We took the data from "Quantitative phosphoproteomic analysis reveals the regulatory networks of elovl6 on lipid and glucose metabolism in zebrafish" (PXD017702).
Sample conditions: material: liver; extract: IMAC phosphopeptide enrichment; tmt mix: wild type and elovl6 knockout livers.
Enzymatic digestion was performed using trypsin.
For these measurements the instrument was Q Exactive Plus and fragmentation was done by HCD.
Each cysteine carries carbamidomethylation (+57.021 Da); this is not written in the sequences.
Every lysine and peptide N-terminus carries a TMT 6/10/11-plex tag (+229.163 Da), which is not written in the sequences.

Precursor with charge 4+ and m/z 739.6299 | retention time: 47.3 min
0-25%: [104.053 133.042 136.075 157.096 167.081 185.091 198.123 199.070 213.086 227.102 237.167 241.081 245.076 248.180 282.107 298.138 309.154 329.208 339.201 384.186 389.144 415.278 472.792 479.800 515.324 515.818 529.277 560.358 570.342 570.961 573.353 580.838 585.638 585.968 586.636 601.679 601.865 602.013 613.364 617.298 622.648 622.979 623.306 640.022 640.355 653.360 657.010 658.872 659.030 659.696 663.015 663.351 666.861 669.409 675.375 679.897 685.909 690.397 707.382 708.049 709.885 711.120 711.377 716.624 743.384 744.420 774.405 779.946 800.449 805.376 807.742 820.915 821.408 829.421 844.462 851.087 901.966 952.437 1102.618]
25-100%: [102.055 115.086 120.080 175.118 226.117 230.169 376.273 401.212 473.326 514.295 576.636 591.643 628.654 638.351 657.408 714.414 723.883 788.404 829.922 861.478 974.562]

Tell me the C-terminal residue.
Residue: arginine (R).

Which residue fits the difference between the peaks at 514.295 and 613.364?
Observed difference: 99.069. Matching residue: valine (V). Residue mass: 99.068.

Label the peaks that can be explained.
175.118 (y1) | 401.212 (y3) | 514.295 (y4) | 613.364 (y5) | 714.414 (y6) | 861.478 (y7) | 974.562 (y8) | 1102.618 (y9) | 415.278 (b3²⁺) | 479.800 (b4²⁺) | 515.324 (b5²⁺) | 580.838 (b6²⁺) | 638.351 (b7²⁺) | 666.861 (b8²⁺) | 723.883 (b9²⁺) | 788.404 (b10²⁺) | 384.186 (y3-NH3) | 829.922 (b11-H3PO4²⁺) | 339.201 (int(PQL)) | 102.055 (Imm-E) | 104.053 (Imm-M) | 120.080 (Imm-F) | 230.169 (tag ion)

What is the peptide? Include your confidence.
KIEEAMDGNET[+79.9663]PQLFTVLPER
Assignment confidence: confident, 99%